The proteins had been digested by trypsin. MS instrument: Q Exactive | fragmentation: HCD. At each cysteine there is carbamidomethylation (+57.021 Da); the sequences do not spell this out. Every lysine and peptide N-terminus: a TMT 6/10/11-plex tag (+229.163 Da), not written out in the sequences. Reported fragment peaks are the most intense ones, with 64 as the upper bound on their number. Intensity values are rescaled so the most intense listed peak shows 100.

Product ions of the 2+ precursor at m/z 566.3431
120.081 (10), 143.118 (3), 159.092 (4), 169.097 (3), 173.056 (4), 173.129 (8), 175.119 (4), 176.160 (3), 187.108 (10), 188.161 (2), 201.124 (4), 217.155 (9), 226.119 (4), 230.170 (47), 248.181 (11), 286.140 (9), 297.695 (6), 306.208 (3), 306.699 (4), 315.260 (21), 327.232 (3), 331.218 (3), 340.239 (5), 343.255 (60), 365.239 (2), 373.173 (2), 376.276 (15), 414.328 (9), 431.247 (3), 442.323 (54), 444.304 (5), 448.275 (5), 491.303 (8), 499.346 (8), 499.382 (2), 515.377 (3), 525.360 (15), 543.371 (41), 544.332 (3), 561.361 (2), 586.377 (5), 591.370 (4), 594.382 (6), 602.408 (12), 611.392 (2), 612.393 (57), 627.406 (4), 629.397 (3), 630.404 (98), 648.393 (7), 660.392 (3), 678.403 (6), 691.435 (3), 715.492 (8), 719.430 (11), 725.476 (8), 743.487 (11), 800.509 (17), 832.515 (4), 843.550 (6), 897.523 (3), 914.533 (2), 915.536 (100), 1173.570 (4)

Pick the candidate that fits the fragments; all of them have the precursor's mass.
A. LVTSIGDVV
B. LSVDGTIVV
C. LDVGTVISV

A, sequence LVTSIGDVV.

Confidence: 0.99
Fragment assignments:
b7	915.536
b4	630.404
b1	343.255
b4-H2O	612.393
b2	442.323
cleaved tag	230.170
b3	543.371
a1	315.260
b6	800.509
b3-H2O	525.360
a4	602.408
b5	743.487
a2	414.328
internal IGD	286.140
y2	217.155
internal VT-CO	173.129
b5-H2O	725.476
a5	715.492
internal GD	173.056
internal VT	201.124
a3	515.377
b7-H2O	897.523
internal SIGD	373.173